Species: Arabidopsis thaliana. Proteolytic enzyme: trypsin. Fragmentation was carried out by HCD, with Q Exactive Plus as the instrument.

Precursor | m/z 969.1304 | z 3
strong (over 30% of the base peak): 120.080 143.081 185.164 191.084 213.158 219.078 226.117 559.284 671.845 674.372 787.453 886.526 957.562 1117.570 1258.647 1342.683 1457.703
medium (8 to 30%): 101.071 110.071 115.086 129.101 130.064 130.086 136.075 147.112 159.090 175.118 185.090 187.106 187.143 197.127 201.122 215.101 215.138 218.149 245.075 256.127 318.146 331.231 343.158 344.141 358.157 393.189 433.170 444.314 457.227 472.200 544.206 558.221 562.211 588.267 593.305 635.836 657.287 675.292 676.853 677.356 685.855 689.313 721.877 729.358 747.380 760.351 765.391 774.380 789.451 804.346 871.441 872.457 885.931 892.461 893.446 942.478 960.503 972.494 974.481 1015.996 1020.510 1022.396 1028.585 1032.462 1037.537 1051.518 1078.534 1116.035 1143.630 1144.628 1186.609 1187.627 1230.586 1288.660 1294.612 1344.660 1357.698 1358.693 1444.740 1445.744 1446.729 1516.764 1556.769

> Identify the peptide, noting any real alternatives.
SMVDELEAM[Oxidation]LDVVDPQPQGK[GG]SLSMR
Assignment confidence: 99%

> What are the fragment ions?
175.118: y1, 393.189: y3, 593.305: y5, 892.461: y7, 1020.510: y8, 1117.570: y9, 559.284: y9^2, 1342.683: y11, 671.845: y11^2, 1457.703: y12, 729.358: y12^2, 1556.769: y13, 885.931: y15^2, 942.478: y16^2, 1015.996: y17^2, 1051.518: y18^2, 1116.035: y19^2, 1294.612: y22^2, 219.078: b2, 318.146: b3, 433.170: b4, 562.211: b5, 675.292: b6, 804.346: b7, 1022.396: b9, 544.206: b5-H2O, 657.287: b6-H2O, 191.084: a2, 344.141: int. VDE, 358.157: int. DEL, 457.227: int. VDEL, 101.071: Q immonium

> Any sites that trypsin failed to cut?
No missed sites.

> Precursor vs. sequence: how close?
Since the calculated m/z is 969.1295, the error works out to +0.9 ppm.

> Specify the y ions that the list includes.
y1, y3, y5, y7, y8, y9, y11, y12, y13, y15, y16, y17, y18, y19 and y22.

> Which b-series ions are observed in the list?
b2, b3, b4, b5, b6, b7 and b9.